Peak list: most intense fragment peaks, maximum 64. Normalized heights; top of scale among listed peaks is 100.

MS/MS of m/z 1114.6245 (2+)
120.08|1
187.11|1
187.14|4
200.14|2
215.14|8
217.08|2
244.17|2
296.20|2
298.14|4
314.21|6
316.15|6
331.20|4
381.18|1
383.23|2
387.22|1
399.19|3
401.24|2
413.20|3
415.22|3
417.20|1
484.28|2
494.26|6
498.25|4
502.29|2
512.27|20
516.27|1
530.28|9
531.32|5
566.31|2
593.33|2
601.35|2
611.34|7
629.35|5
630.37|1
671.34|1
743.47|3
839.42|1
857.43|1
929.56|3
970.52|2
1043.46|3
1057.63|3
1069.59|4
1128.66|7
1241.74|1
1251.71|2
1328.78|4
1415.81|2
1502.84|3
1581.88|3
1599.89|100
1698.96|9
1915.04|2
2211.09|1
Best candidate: TIVSEVPSSSIAQSVLVSISPK (confident, 99%)
Modified residues: none
Monoisotopic mass: 2227.2311 Da
Matched intensity: 85%
Backbone bonds with an ion: 16 of 21
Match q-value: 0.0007
Neutral mass: 2227.234 Da
Residues the ladder does not order: T1-I2, S14-V15, L16-V17, S18-I19, P21-K22
Matched peaks: y2 = 244.17; y3 = 331.20; y5 = 531.32; y7 = 743.47; y9 = 929.56; y10 = 1057.63; y11 = 1128.66; y12 = 1241.74; y13 = 1328.78; y14 = 1415.81; y15 = 1502.84; y16 = 1599.89; y17 = 1698.96; y19 = 1915.04; b2 = 215.14; b3 = 314.21; b4 = 401.24; b5 = 530.28; b6 = 629.35; y16-H2O = 1581.88; b3-H2O = 296.20; b4-H2O = 383.23; b5-H2O = 512.27; b6-H2O = 611.34; a2 = 187.14; a5 = 502.29; a6 = 601.35; VS internal = 187.11; SE internal = 217.08; VSE-H2O internal = 298.14; VSE internal = 316.15; VSIS internal = 387.22; SEVP internal = 413.20; VSEV internal = 415.22

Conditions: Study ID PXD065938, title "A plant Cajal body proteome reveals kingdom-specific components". Origin (species): Nicotiana benthamiana. Sample details: material: leaf nuclear fractions and isolated Cajal bodies; extract: fluorescence-activated sorted nuclei and particles, crosslink reversed; method: label-free, Orbitrap Exploris 480, top20 HCD; pooled peak list. Protease used: trypsin. Fragments with a clear isotope pattern were recalculated as singly charged ions.